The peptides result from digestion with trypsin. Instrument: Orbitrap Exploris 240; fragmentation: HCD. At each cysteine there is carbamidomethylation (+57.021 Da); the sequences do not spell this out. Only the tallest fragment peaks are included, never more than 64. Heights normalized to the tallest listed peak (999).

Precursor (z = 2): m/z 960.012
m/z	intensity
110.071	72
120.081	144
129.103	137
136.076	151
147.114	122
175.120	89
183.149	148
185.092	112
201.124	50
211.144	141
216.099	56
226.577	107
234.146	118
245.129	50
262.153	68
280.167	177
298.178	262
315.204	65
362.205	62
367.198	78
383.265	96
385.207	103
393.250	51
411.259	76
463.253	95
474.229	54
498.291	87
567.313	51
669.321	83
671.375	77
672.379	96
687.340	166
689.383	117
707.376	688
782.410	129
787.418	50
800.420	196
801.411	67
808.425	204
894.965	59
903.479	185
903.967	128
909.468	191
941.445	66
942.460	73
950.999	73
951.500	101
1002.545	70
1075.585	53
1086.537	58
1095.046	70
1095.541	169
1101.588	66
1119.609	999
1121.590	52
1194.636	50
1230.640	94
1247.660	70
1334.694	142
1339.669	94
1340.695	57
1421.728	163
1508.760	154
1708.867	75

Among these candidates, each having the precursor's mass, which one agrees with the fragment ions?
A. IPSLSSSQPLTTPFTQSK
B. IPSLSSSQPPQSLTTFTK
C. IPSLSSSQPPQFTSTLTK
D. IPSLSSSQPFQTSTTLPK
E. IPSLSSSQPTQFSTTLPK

Best fit: A
b and y ions matched: 19 for A, 13 for B, 13 for C, 13 for D and 13 for E.

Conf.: 0.99
Fragment matches:
- 120.08: imm F
- 129.10: y1-H2O
- 147.11: y1
- 183.15: a2
- 185.09: internal-PS
- 201.12: internal-SL
- 211.14: b2
- 216.10: internal-SQ
- 234.15: y2
- 245.13: internal-PF
- 280.17: b3-H2O
- 298.18: b3
- 362.21: y3
- 383.27: a4
- 385.21: internal-PSLS
- 393.25: b4-H2O
- 411.26: b4
- 463.25: y4
- 498.29: b5
- 567.31: b6-H2O
- 707.38: y6
- 782.41: b8-H2O
- 800.42: b8
- 808.43: y7
- 894.97: y17-NH3++
- 903.48: y17++
- 909.47: y8
- 951.00: precursor-H2O++
- 951.50: precursor-NH3++
- 1101.59: y10-H2O
- 1119.61: y10
- 1194.64: b12-H2O
- 1230.64: y11-NH3
- 1247.66: y11
- 1334.69: y12
- 1421.73: y13
- 1508.76: y14
- 1708.87: y16